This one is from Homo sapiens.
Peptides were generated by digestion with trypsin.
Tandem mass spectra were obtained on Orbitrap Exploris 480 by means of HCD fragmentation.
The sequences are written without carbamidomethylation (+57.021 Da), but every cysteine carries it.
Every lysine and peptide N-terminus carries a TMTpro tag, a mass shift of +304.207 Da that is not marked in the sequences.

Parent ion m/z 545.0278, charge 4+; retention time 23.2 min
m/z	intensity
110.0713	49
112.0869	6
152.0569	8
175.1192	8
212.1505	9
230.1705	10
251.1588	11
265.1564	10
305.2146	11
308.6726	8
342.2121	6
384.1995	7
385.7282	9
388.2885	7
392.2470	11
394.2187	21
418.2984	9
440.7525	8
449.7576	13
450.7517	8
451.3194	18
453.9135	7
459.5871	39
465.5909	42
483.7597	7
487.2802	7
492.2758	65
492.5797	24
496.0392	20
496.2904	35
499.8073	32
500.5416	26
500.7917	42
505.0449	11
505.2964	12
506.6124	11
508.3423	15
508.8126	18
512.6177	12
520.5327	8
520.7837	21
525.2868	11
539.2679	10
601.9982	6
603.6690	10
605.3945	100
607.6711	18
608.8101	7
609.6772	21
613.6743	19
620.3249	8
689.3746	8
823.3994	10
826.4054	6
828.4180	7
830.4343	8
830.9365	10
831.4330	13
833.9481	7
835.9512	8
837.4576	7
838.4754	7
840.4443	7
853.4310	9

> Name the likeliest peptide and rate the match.
SHSAGRT[Phospho]PGRT[Phospho]PGK, 98%

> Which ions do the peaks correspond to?
110.0713 = imm. H | 112.0869 = imm. R-NH3 | 265.1564 = b2^2+ | 305.2146 = tag ion | 308.6726 = b3^2+ | 392.2470 = b1 | 450.7517 = b6^2+ | 451.3194 = y1 | 492.2758 = b7-H3PO4^2+ | 499.8073 = y7-H3PO4^2+ | 508.3423 = y2 | 520.5327 = prec-H3PO4^4+ | 605.3945 = y3

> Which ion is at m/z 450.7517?
m/z 450.7517 represents b6^2+, namely the first 6 residues (SHSAGR), charge 2+.

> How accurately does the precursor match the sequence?
Referenced to the computed m/z of 545.0273, the error is +0.9 ppm.